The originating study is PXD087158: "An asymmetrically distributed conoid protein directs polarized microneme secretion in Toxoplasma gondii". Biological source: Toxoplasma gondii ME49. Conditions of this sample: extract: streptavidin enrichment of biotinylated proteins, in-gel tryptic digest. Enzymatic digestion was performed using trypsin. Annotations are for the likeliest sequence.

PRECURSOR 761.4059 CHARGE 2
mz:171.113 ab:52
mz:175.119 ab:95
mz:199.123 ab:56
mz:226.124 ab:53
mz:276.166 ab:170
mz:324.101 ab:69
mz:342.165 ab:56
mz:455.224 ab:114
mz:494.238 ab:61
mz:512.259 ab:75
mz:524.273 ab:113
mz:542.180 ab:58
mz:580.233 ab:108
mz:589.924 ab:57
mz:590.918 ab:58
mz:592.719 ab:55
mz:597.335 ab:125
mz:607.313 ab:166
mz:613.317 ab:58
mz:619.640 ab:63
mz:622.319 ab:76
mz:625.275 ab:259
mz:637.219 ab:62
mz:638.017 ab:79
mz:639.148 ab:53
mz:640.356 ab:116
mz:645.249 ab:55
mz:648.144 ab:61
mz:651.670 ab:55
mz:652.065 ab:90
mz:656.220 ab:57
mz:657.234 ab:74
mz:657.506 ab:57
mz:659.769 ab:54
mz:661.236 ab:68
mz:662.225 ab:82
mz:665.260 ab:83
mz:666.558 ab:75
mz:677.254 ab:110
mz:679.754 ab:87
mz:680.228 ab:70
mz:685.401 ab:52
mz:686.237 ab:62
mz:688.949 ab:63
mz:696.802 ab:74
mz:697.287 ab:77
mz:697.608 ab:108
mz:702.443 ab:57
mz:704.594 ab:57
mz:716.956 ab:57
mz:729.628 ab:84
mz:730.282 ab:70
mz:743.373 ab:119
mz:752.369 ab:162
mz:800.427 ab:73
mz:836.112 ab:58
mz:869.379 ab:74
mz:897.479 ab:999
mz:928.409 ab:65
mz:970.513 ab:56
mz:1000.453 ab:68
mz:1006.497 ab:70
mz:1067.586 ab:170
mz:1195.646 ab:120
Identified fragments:
171.113,a2
175.119,y1
276.166,y2
455.224,b4
494.238,b5-H2O
622.319,int PPVNVD
800.427,y7
897.479,y8
1067.586,y10
1195.646,y11
Possible peptides:
1. TPQQGLPPVNVDTR (fairly high)
Mods: none | Chemical formula: C65H108N20O22 | Calculated mass: 1520.7947 Da | Error: +1.7 ppm | Bond coverage: 6 of 13 | Species: Toxoplasma gondii | Order not fixed by the main ion series: T1-Q3, G5-L6, P8-D12